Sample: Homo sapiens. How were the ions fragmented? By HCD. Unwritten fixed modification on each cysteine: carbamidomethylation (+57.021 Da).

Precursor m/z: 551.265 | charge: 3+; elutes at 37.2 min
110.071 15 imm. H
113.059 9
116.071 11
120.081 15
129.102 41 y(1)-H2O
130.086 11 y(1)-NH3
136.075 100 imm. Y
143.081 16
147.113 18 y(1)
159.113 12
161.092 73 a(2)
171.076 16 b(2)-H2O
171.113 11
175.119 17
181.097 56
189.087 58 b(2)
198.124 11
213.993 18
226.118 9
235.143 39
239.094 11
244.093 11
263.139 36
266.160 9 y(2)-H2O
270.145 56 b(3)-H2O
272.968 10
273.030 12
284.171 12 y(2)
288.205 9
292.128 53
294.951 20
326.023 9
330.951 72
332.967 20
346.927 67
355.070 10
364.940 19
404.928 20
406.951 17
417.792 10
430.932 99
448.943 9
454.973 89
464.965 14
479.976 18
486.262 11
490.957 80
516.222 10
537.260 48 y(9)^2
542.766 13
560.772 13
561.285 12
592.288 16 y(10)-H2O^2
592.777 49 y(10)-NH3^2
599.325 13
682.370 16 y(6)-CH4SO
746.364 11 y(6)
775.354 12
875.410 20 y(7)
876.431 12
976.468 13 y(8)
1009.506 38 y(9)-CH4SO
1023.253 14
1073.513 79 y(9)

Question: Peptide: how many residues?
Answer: 14 residues.

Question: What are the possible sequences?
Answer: TSVYQPTEM(ox)ALMHK (prob. 90%) / TSVYQPTEMALM(ox)HK (prob. 10%)
The site of the modification is ambiguous.

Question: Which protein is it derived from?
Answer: G-protein coupled receptor family C group 5 member C (GPRC5C, Q9NQ84), residues 367 to 380.

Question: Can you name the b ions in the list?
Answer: b2.